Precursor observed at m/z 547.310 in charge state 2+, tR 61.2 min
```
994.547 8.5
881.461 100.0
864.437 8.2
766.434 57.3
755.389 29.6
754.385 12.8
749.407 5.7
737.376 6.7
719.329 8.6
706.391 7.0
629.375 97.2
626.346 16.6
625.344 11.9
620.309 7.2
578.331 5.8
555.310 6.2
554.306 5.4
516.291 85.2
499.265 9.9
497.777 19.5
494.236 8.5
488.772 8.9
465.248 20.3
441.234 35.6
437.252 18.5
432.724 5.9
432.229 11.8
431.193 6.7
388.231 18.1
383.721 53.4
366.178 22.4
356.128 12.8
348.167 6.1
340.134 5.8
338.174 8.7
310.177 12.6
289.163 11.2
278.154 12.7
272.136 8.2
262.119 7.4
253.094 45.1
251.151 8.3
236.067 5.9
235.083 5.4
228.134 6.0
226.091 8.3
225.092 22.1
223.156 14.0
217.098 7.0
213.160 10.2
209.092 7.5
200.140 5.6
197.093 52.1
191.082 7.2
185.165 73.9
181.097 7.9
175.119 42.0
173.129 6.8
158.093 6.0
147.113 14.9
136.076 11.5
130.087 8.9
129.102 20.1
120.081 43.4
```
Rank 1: VIDHIQVNR
Match confidence: 0.99
Other candidates: none
Elemental formula: C47H80N16O14 | Intensity explained: 68% | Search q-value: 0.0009 | Taxon: Bombyx mori | Stretches of unproven order: none
Ion assignments:
m/z 175.119: y1
m/z 289.163: y2
m/z 388.231: y3
m/z 516.291: y4
m/z 629.375: y5
m/z 766.434: y6
m/z 383.721: y6++
m/z 881.461: y7
m/z 441.234: y7++
m/z 994.547: y8
m/z 497.777: y8++
m/z 213.160: b2
m/z 465.248: b4
m/z 578.331: b5
m/z 706.391: b6
m/z 158.093: y1-NH3
m/z 272.136: y2-NH3
m/z 499.265: y4-NH3
m/z 749.407: y6-NH3
m/z 864.437: y7-NH3
m/z 432.229: y7-H2O++
m/z 432.724: y7-NH3++
m/z 488.772: y8-H2O++
m/z 310.177: b3-H2O
m/z 185.165: a2
m/z 437.252: a4
m/z 200.140: internal QV-CO
m/z 223.156: internal HI-CO
m/z 228.134: internal QV
m/z 251.151: internal HI
m/z 253.094: internal DH
m/z 366.178: internal IDH
m/z 494.236: internal DHIQ

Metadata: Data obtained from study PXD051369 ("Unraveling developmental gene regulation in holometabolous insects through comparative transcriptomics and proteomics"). Sampled organism(s): Bombyx mori. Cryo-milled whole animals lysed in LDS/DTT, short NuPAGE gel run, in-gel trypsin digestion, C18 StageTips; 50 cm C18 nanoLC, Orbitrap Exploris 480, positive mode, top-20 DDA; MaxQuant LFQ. Protein cleavage by trypsin. Precursors were fragmented using HCD; instrument: Orbitrap Exploris 480.